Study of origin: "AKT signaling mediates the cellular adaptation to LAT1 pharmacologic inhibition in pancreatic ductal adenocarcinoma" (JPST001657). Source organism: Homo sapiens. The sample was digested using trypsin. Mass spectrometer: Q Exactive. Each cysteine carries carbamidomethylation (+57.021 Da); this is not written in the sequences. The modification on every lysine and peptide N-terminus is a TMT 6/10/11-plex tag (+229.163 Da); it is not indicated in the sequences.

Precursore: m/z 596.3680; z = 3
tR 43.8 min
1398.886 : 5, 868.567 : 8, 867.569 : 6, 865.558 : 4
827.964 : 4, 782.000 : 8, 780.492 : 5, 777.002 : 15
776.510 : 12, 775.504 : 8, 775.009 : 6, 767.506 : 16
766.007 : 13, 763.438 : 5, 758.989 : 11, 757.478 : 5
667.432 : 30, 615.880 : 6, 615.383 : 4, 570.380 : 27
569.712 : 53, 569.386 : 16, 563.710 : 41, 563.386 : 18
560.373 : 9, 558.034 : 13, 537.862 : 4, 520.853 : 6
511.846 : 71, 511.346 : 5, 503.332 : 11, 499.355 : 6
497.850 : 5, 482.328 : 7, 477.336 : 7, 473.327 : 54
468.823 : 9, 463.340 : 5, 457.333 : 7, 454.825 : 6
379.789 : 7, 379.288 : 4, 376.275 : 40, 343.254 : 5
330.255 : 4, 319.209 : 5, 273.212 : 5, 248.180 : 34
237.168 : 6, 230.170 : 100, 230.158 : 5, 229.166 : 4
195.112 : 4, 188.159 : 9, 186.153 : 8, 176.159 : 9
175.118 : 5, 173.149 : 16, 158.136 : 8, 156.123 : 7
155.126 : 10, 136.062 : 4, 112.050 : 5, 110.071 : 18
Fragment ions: 230.170 intact tag, 511.846 b5-H3PO4++, 473.327 y2, 563.710 precursor-H3PO4+++, 376.275 y1, 667.432 y4, 570.380 y3, 468.823 b4-NH3++, 560.373 b6-H3PO4++, 482.328 b2-NH3, 477.336 b4++, 499.355 b2, 237.168 y2++, 343.254 b1
Proposed peptide: LRPKS(+79.97)PPPK
ID confidence: secure, 99%
Formula: C71[13C]12H143N17[15N]3O20P
Bonds covered: 7 of 8
Protein match: N(6)-adenosine-methyltransferase non-catalytic subunit METTL14 (METTL14, Q9HCE5)
Position in protein: 395-403
Protein's organism: Homo sapiens
Stretches of unproven order: P3-K4